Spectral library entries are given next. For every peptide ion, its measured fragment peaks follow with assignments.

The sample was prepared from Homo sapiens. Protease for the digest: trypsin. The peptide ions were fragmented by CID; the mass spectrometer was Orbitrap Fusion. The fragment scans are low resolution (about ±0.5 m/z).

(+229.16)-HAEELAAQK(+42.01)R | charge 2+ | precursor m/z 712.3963
[230.3,93];
[339.1,56];
[367.2,131] b1;
[387.0,90];
[389.1,55];
[438.2,75] b2;
[453.2,302];
[473.3,49] y3;
[475.2,51];
[483.2,56];
[517.3,65];
[520.2,131];
[538.3,461];
[539.3,193];
[544.2,52] y4;
[564.4,84];
[567.2,119] b3;
[582.8,148];
[597.4,88];
[615.4,105] y5;
[616.3,62];
[620.1,47];
[625.3,62];
[626.2,91];
[632.1,49];
[647.7,145];
[660.6,60];
[663.3,51];
[668.2,106];
[671.7,50];
[673.7,62];
[676.3,103];
[678.1,47];
[679.4,275] b4-NH3;
[680.5,504];
[682.5,118];
[685.9,102];
[688.2,48];
[690.5,95];
[691.4,76];
[692.3,75];
[693.2,86];
[694.5,999];
[696.4,214] b4;
[697.3,59] b4 iso1;
[698.2,54];
[699.9,79];
[701.3,56];
[702.2,67];
[703.7,479] p-H2O++;
[728.5,118] y6;
[809.5,91] b5;
[857.6,172] y7;
[880.5,109] b6;
[951.5,83] b7;
[986.7,150] y8;
[1057.7,338] y9;
[1079.6,71] b8;
[1096.6,58];
[1194.8,118];
[1265.8,55];
[1266.9,131];
[1268.6,71];
[1269.7,55]
Confidence in the match: confident

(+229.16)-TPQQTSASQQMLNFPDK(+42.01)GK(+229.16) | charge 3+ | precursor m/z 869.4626
[331.2,36] b1;
[376.3,53] y1;
[408.3,94] y5++;
[433.5,101] y2;
[482.0,86] y6++;
[539.0,39] y7++;
[568.3,31];
[603.4,41] y3;
[643.9,115] b10++;
[700.5,42];
[709.7,296] b11++;
[718.2,49];
[757.4,82];
[762.3,60];
[766.1,96] b12++;
[771.7,34];
[785.6,42] b5;
[793.0,38];
[797.8,224];
[800.3,42];
[807.3,30];
[807.9,29];
[811.6,54];
[814.2,80] b13-H2O++;
[815.8,812] y5;
[822.9,70] b13++;
[823.7,32];
[826.7,136];
[829.5,45];
[830.2,44];
[831.3,34];
[833.1,33];
[834.0,62];
[836.7,45];
[837.9,85];
[839.1,63];
[842.4,72];
[843.6,45];
[847.4,60];
[848.6,110];
[849.7,74];
[851.5,111];
[852.6,74];
[853.9,97];
[854.9,33];
[856.2,33];
[857.3,37];
[858.1,48];
[858.9,44];
[860.6,54];
[888.2,49];
[896.8,999] b14++;
[943.5,58] b7;
[944.5,44] b7 iso1;
[962.6,135] y6;
[963.9,54];
[1048.0,46];
[1076.7,94] y7;
[1077.8,43] y7 iso1;
[1087.5,33];
[1088.4,31];
[1158.6,31] b9;
[1189.7,35] y8;
[1792.0,29] b14
Confidence in the match: confident

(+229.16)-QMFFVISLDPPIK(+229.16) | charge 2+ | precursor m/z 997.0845
[376.3,131] y1;
[489.2,56];
[539.4,62];
[542.1,59];
[586.3,68] y3;
[596.3,237];
[682.6,84];
[683.4,999] y4;
[684.3,110] y4 iso1;
[695.5,183];
[705.1,54];
[783.4,73] b4;
[882.4,167] b5;
[915.3,70];
[944.1,81];
[954.2,102];
[955.5,65];
[956.8,58];
[959.4,97];
[960.6,74];
[963.6,57];
[964.6,71];
[965.4,94];
[967.9,57];
[971.3,85];
[974.6,78];
[975.5,112];
[976.2,81];
[976.9,92];
[978.0,157];
[978.7,79] b6-NH3;
[979.4,150];
[980.9,138];
[982.0,133];
[983.8,55];
[984.5,72];
[1022.8,72];
[1028.5,62];
[1035.7,58];
[1038.5,76];
[1042.1,58];
[1047.1,68];
[1059.3,62];
[1077.0,57];
[1081.1,73];
[1082.7,89] b7;
[1086.6,58];
[1087.8,60];
[1090.8,63];
[1108.0,66];
[1111.8,76] y8;
[1137.4,66];
[1140.4,72];
[1142.7,78];
[1160.5,104];
[1177.7,99] b8-H2O;
[1183.5,55];
[1188.5,148];
[1197.4,172];
[1225.8,63];
[1250.4,58];
[1291.6,53];
[1292.7,60] b9-H2O;
[1311.0,927] b9
Confidence in the match: confident

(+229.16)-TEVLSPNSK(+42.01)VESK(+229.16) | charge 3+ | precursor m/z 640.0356
[230.3,62];
[248.1,72];
[376.3,521] y1;
[427.3,74];
[451.2,58];
[463.4,397] y2;
[475.0,60] y6++;
[489.4,110];
[515.3,71];
[522.4,61];
[523.1,58];
[534.4,66];
[538.3,57];
[552.6,56];
[556.3,171];
[559.3,100] b3;
[565.6,65];
[568.2,79];
[571.5,84] y8-H2O++;
[574.2,83];
[576.3,61];
[579.1,254];
[580.6,334] y8++;
[591.1,82];
[592.3,958] y3;
[593.4,159] y3 iso1;
[596.6,183];
[602.9,55];
[604.1,82];
[604.8,71];
[605.6,999] b9-H2O++;
[608.3,307];
[614.5,276] b9++;
[617.3,85];
[618.5,226];
[619.3,153];
[622.2,391];
[623.8,324] y9++;
[625.1,166];
[627.2,96];
[628.2,800];
[629.6,61];
[631.1,276];
[634.0,58];
[655.3,333];
[663.9,942] b10++;
[671.4,113] y10-H2O++;
[672.4,343] b4;
[673.5,79];
[691.4,342] y4;
[692.9,75];
[697.3,65];
[719.5,90] b11-H2O++;
[728.5,307] b11++;
[759.4,371] b5;
[760.5,107] b5 iso1;
[762.3,60];
[763.3,61];
[772.1,301] b12++;
[784.5,75];
[835.4,61];
[903.5,127];
[970.6,133] b7;
[1056.6,75]
Confidence in the match: confident